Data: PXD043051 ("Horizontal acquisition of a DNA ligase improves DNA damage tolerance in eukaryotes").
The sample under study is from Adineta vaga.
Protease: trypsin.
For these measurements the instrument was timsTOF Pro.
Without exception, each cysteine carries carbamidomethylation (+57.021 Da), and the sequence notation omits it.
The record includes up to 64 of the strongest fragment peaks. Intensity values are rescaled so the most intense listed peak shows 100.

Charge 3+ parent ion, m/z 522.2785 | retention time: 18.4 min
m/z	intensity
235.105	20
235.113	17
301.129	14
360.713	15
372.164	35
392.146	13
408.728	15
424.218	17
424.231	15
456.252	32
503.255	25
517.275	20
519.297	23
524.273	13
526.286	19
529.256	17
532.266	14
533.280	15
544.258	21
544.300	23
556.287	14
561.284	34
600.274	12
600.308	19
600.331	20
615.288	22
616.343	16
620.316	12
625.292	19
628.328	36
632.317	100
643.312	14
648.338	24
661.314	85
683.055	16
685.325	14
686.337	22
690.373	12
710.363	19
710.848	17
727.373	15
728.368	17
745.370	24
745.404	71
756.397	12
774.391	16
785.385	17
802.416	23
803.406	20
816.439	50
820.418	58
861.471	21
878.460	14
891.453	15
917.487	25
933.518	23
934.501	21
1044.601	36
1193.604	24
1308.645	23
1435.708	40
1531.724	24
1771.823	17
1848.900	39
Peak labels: 424.218 y3 | 561.284 y4 | 632.317 y5 | 745.404 y6 | 816.439 y7 | 408.728 y7^2 | 917.487 y8 | 1193.604 y10 | 1308.645 y11 | 519.297 b4 | 648.338 b5 | 820.418 b7 | 933.518 b8 | 544.258 y4-NH3 | 615.288 y5-NH3 | 728.368 y6-NH3 | 710.363 y12-NH3^2 | 802.416 b7-H2O | 803.406 b7-NH3 | 392.146 internal DFE
ID: KKDFETALAHYNK (confidence 98%)
Precursor mass error: +5.8 ppm